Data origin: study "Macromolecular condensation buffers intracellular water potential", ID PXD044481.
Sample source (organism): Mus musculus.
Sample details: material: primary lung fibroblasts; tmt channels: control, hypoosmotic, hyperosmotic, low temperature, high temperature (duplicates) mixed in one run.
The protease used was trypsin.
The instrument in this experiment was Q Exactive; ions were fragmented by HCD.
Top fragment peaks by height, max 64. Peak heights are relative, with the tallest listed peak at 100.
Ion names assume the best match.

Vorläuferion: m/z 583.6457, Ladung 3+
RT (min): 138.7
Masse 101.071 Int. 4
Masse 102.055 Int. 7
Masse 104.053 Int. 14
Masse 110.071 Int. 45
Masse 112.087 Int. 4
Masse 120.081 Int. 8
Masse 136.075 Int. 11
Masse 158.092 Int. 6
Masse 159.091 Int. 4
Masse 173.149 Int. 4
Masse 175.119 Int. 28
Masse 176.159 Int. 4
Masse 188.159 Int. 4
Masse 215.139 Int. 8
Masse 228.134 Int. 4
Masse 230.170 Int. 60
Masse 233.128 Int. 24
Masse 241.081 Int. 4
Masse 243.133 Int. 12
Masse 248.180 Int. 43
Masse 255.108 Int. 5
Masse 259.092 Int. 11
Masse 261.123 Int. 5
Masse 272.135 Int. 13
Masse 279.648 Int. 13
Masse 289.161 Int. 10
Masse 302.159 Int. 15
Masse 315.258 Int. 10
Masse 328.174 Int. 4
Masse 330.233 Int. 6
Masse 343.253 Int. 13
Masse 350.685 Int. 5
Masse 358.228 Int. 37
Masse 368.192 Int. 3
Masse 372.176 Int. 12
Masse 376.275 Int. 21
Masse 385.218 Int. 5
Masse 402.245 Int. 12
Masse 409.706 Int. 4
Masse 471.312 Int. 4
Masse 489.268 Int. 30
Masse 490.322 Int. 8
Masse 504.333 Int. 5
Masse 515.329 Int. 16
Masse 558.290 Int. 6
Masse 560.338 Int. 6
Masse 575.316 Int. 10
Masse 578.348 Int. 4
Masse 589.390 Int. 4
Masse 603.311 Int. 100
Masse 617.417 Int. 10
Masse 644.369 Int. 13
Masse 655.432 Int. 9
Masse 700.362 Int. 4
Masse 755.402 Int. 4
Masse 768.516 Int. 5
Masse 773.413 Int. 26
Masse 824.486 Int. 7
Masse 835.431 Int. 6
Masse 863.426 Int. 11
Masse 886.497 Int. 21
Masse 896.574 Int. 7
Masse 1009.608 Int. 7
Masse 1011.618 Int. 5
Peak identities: 175.12 y1, 289.16 y2, 402.25 y3, 515.33 y4, 644.37 y5, 773.41 y6, 886.50 y7, 358.23 b1, 489.27 b2, 603.31 b3, 700.36 b4, 863.43 b5, 158.09 y1-NH3, 272.14 y2-NH3, 385.22 y3-NH3, 755.40 y6-H2O, 330.23 a1, 575.32 a3, 835.43 a5, 215.14 int. IE-CO, 228.13 int. LN, 233.13 int. PY-CO, 241.08 int. EE-H2O, 243.13 int. IE, 259.09 int. EE, 261.12 int. PY, 372.18 int. IEE, 101.07 imm Q, 102.06 imm E, 104.05 imm M, 112.09 imm R-NH3, 136.08 imm Y, 230.17 whole tag
What it could be: {"(tmt)-QMNPYIEEILNR": "firm"}
PTMs: a TMT 6/10/11-plex tag on the N-terminus
Molecular formula: C74[13C]4H126N19[15N]O23S
Theoretical neutral mass: 1747.9130 Da
Precursor error: +1.3 ppm
Matched intensity: 65%
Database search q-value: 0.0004
Protein's organism: Mus musculus
Measured neutral mass: 1747.915 Da
Order not fixed by the main ion series: none